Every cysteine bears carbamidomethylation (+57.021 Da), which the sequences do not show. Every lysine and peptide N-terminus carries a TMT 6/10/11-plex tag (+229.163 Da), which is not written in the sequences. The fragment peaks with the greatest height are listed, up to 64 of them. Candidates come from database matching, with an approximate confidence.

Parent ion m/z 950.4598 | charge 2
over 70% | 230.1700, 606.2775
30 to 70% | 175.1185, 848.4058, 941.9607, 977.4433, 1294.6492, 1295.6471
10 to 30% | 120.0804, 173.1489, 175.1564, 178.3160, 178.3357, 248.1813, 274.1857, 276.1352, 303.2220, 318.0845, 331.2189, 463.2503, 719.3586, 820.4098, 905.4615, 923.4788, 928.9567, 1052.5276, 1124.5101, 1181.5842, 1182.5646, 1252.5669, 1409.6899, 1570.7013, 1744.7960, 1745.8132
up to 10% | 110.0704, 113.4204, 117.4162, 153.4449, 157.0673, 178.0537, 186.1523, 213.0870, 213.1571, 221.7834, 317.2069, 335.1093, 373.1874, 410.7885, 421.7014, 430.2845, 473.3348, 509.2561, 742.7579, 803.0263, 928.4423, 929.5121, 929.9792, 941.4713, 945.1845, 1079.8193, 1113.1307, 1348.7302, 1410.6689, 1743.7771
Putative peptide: TCDLEEFQTCLVR
Assignment confidence: 99%
Mods: only the fixed ones
Chemical formula: C77[13C]4H131N20[15N]O27S2
Monoisotopic mass: 1898.9069 Da
Precursor error: -1.0 ppm
Bonds covered: 10 of 12
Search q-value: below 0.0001
Protein match: Zinc phosphodiesterase ELAC protein 2 (ELAC2, Q9BQ52)
Protein positions: 631-643
Taxon: Homo sapiens
Precursor neutral mass: 1898.905 Da
Matched peaks:
* 120.0804 = imm F
* 175.1185 = y1
* 230.1700 = tag ion
* 274.1857 = y2
* 276.1352 = internal-FQ
* 303.2220 = a1
* 331.2189 = b1
* 463.2503 = a2
* 606.2775 = b3
* 719.3586 = b4
* 820.4098 = a5
* 848.4058 = b5
* 905.4615 = y7-H2O
* 923.4788 = y7
* 941.4713 = parent-H2O^2+
* 941.9607 = parent-NH3^2+
* 977.4433 = b6
* 1052.5276 = y8
* 1124.5101 = b7
* 1181.5842 = y9
* 1252.5669 = b8
* 1294.6492 = y10
* 1295.6471 = y10 isotope
* 1409.6899 = y11

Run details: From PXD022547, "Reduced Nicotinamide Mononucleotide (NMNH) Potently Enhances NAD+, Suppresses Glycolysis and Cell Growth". Sample species: Homo sapiens. The sample: material: cultured cells. The sample was digested using trypsin. Acquired on Orbitrap Fusion Lumos with HCD.